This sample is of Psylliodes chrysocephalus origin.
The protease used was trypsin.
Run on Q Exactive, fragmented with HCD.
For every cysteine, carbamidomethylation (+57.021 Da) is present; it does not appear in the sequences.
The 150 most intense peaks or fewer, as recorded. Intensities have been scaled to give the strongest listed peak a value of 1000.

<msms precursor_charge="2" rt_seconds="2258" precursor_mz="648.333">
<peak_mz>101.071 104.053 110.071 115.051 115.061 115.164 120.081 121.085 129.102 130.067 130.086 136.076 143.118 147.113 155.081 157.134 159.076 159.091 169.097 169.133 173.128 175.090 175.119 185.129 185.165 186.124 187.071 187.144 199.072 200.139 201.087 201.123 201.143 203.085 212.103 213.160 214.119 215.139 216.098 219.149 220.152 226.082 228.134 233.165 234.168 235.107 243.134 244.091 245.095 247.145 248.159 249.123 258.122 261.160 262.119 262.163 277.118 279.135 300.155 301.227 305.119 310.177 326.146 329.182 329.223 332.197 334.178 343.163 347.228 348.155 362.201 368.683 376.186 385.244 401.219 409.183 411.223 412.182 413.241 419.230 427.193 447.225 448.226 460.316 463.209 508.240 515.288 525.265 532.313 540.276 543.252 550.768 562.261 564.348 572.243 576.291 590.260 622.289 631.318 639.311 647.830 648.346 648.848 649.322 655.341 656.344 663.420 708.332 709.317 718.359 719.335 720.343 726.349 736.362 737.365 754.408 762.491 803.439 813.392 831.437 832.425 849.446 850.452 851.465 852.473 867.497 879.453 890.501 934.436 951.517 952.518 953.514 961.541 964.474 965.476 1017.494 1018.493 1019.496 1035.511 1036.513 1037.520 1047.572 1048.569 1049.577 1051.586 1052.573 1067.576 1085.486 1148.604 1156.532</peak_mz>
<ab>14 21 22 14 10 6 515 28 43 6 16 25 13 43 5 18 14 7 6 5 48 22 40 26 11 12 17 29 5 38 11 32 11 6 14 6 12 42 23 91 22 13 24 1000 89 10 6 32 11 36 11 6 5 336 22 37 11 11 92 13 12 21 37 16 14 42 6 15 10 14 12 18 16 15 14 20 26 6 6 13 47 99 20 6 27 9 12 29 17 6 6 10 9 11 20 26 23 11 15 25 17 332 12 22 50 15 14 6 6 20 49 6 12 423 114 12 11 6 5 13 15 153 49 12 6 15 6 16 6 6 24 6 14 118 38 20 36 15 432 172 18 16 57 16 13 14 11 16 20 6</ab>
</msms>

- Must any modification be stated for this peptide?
  No, none to report.

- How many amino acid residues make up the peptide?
  Peptide length = 11 residues.

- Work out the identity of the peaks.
  * 147.113 = y1+ +K
* 310.177 = y2+ +Y
* 411.223 = y3+ +T
* 525.265 = y4+ +N
* 639.311 = y5+ +N
* 736.362 = y6+ +P
* 368.683 = y6++
* 849.446 = y7+ +L
* 964.474 = y8+ +D
* 1035.511 = y9+ +A
* 1148.604 = y10+ +I
* 261.160 = b2+ +FI
* 332.197 = b3+ +A
* 447.225 = b4+ +D
* 129.102 = y1-H2O+
* 130.086 = y1-NH3+
* 508.240 = y4-NH3+
* 622.289 = y5-NH3+
* 718.359 = y6-H2O+
* 719.335 = y6-NH3+
* 831.437 = y7-H2O+
* 832.425 = y7-NH3+
* 1017.494 = y9-H2O+
* 1018.493 = y9-NH3+
* 233.165 = a2+
* 419.230 = a4+
* 157.134 = internal IA-CO
* 159.076 = internal AD-CO
* 185.129 = internal IA
* 187.071 = internal AD
* 212.103 = internal PN
* 216.098 = internal NT
* 300.155 = internal IAD
* 326.146 = internal PNN
* 413.241 = internal IADL
* 427.193 = internal PNNT
* 590.260 = internal PNNTY
* 120.081 = imm F
* 136.076 = imm Y
* 121.085 = imm F isotope
* 234.168 = a2+ isotope
* 262.163 = b2+ isotope
* 448.226 = b4+ isotope
* 720.343 = y6-NH3+ isotope
* 737.365 = y6+ isotope
* 850.452 = y7+ isotope
* 965.476 = y8+ isotope
* 1019.496 = y9-NH3+ isotope
* 1036.513 = y9+ isotope
* 1037.520 = y9+ 2nd isotope

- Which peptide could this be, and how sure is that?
  FIADLPNNTYK, probability 0.99

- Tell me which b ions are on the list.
  b2, b3 and b4.